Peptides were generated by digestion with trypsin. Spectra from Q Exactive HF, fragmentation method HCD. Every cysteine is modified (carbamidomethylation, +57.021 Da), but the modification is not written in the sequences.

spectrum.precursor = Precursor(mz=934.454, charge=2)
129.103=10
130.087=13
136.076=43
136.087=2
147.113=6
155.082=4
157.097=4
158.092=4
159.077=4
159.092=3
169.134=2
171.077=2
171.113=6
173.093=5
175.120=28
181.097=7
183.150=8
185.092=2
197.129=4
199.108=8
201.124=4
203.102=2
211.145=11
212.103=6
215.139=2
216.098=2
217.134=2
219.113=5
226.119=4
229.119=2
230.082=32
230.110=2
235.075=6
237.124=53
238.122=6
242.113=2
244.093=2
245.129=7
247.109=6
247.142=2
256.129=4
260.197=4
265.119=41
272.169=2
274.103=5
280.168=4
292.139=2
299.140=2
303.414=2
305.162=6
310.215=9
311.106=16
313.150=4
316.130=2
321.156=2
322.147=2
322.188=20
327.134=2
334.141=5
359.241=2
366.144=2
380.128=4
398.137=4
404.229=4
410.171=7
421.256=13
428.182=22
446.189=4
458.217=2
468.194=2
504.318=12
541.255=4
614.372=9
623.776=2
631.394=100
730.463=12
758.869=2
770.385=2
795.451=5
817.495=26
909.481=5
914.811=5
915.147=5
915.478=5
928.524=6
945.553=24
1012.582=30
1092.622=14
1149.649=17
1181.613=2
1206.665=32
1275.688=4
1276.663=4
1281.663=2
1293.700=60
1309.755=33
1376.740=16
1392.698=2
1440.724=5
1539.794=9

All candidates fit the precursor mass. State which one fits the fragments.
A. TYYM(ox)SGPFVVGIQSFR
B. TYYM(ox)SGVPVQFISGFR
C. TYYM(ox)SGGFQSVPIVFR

Final answer: C, TYYM(ox)SGGFQSVPIVFR.

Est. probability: 99%
Ion assignments: {"imm. Y": 136.076, "y1-NH3+": 158.092, "int(VP-CO)": 169.134, "y1+": 175.120, "int(PI-CO)": 183.150, "int(VP)": 197.129, "int(PI)": 211.145, "int(QS)": 216.098, "int(M(ox)S)": 235.075, "a2+": 237.124, "b2-H2O+": 247.109, "b2+": 265.119, "int(YY-CO)": 299.140, "y2-NH3+": 305.162, "int(VPI)": 310.215, "int(YM(ox))": 311.106, "y2+": 322.188, "int(YY)": 327.134, "int(YM(ox)S-H2O)": 380.128, "int(YM(ox)S)": 398.137, "y3-NH3+": 404.229, "b3-H2O+": 410.171, "y3+": 421.256, "b3+": 428.182, "y5-NH3+": 614.372, "y5+": 631.394, "y6+": 730.463, "y7+": 817.495, "y8-NH3+": 928.524, "y8+": 945.553, "y9+": 1092.622, "y10+": 1149.649, "y11+": 1206.665, "y12-H2O+": 1275.688, "y12-NH3+": 1276.663, "y12+": 1293.700, "y13-CH4SO+": 1376.740, "y13+": 1440.724, "y14-CH4SO+": 1539.794}
Another precursor seems to contribute: TASADLPTVPLGSAVEAIR, 2+, precursor 934.51. Ions: b2+ 173.093, y3+ 359.241, b5+ 446.189, y10+ 1012.582, b14+ 1281.663, y13+ 1309.755